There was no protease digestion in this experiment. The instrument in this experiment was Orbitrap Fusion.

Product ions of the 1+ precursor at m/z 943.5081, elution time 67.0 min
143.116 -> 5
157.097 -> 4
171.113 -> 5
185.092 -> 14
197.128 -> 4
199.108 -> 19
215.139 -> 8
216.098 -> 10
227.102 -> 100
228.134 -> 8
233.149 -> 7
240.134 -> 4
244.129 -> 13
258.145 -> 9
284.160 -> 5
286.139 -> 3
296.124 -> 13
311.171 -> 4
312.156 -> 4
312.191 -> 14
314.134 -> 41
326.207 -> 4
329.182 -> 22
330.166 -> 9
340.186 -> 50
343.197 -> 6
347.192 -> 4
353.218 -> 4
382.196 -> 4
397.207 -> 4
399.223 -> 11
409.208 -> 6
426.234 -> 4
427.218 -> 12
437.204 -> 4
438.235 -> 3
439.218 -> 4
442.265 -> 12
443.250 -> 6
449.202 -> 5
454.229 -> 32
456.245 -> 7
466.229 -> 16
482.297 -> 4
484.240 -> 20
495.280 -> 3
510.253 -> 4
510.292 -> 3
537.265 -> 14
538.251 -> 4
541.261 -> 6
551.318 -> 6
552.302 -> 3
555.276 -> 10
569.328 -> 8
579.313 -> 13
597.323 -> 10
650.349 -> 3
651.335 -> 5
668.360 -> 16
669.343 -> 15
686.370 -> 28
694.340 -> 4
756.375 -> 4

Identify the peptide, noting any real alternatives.
GLSPEINTL (confidence 0.99)

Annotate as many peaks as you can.
y2+ = 233.149, y3+ = 347.192, y6+ = 686.370, b2+ = 171.113, b3+ = 258.145, b5+ = 484.240, b6+ = 597.323, y2-H2O+ = 215.139, y3-H2O+ = 329.182, y4-H2O+ = 442.265, y4-NH3+ = 443.250, y6-H2O+ = 668.360, y6-NH3+ = 669.343, y7-NH3+ = 756.375, b5-H2O+ = 466.229, b6-H2O+ = 579.313, b7-NH3+ = 694.340, a2+ = 143.116, a5+ = 456.245, a6+ = 569.328, internal-SPE-H2O = 296.124, internal-SPE = 314.134, internal-PEI = 340.186, internal-LSPE = 427.218, internal-PEIN = 454.229, internal-PEINT = 555.276

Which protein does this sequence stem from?
Protein phosphatase 3 catalytic subunit alpha (PPP3CA, Q08209), residues 201 to 209.

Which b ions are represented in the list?
b2, b3, b5 and b6.

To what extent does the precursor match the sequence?
The calculated m/z equals 943.5095; accordingly, the error equals -1.5 ppm.

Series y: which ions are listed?
y2, y3 and y6.